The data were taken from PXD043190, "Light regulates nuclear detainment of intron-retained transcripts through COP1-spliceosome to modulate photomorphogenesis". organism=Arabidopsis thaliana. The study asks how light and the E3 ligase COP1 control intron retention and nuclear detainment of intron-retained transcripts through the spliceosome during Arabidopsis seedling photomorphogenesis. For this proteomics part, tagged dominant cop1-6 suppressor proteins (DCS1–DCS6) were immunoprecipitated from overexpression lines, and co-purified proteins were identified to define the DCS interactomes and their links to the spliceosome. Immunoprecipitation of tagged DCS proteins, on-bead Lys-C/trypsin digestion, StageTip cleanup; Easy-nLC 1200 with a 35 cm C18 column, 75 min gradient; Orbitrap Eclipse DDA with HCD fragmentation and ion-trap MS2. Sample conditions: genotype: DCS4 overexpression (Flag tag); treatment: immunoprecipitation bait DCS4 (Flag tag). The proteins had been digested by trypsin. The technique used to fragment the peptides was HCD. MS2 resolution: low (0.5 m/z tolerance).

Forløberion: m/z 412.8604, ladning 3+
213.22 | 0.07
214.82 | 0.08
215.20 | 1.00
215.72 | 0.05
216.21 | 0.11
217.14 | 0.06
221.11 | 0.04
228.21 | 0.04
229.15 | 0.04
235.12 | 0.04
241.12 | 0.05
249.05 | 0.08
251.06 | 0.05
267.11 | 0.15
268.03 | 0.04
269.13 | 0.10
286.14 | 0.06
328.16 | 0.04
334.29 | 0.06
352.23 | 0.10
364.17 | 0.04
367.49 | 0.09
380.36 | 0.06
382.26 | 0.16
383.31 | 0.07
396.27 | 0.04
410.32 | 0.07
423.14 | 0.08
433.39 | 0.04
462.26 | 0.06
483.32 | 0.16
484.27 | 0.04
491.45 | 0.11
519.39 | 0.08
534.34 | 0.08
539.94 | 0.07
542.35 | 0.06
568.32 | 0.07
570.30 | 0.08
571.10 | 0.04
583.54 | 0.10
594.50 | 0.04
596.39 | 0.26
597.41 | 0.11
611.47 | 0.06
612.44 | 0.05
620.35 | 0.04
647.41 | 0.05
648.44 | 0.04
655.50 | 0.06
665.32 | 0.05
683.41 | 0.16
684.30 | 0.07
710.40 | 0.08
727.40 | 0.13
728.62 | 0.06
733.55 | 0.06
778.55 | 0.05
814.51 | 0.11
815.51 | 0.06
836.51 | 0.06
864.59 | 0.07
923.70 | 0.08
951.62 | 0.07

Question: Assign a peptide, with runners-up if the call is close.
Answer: ASSEEHLMHPV
Conf.: 99%

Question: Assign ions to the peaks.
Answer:
* 215.20 = y_2
* 352.23 = y_3
* 483.32 = y_4
* 596.39 = y_5
* 733.55 = y_6
* 367.49 = y_6++
* 539.94 = y_9++
* 583.54 = y_10++
* 334.29 = y_3-H2O
* 484.27 = y_4 M+1
* 597.41 = y_5 M+1

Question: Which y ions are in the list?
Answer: y2, y3, y4, y5, y6, y9 and y10.

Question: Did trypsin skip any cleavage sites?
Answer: No site was missed.

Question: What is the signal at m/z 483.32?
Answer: The ion at m/z 483.32 is y_4, corresponding to the last 4 residues (MHPV), charge 1+.

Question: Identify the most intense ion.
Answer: It is y_2 at m/z 215.20: the last 2 residues (PV), charge 1+.